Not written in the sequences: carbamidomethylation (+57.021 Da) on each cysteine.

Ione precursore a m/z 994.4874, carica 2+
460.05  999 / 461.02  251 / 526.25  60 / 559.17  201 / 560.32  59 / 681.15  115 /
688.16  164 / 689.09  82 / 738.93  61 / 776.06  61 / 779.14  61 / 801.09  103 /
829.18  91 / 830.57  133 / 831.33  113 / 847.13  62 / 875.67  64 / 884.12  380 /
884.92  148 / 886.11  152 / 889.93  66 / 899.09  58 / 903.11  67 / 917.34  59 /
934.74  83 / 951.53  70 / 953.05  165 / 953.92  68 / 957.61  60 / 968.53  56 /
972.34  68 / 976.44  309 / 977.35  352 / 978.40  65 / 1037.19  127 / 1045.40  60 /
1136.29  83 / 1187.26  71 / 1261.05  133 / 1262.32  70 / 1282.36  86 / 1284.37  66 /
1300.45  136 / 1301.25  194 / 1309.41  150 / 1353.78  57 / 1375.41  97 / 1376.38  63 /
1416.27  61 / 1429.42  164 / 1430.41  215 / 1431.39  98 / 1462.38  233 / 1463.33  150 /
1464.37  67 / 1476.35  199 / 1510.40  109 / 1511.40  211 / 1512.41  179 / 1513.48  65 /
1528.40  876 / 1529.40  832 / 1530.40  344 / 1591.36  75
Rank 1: ALLDISNDTEDIEVPSEK (0.90)
PTMs: none; Chemical formula: C84H138N20O35; Matched intensity: 45%; Backbone bonds with an ion: 7 of 17; Organism: Ceratopteris richardii; Observed mass: 1986.960 Da; Stretches of unproven order: A1-I5, N7-T9, E10-D11, P15-K18
Ion assignments: 460.05 -> y4, 461.02 -> y4 isotope, 526.25 -> b5, 559.17 -> y5, 560.32 -> y5 isotope, 688.16 -> y6, 689.09 -> y6 isotope, 1045.40 -> y9, 1187.26 -> b11, 1282.36 -> b12-H2O, 1300.45 -> b12, 1375.41 -> y12, 1376.38 -> y12 isotope, 1429.42 -> b13, 1462.38 -> y13, 1463.33 -> y13 isotope, 1528.40 -> b14, 1529.40 -> b14 isotope

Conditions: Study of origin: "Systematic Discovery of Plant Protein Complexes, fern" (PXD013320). Biological source: Ceratopteris richardii. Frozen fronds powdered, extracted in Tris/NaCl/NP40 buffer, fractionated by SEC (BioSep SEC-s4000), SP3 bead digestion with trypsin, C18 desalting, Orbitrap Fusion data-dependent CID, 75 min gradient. Sample conditions: run type: fraction series; material: frond extract; extract: native extract, size exclusion chromatography. Cleaved with trypsin. Measurements were performed with Orbitrap Fusion as the instrument. Fragments were measured at unit resolution, so match them within 0.5 m/z.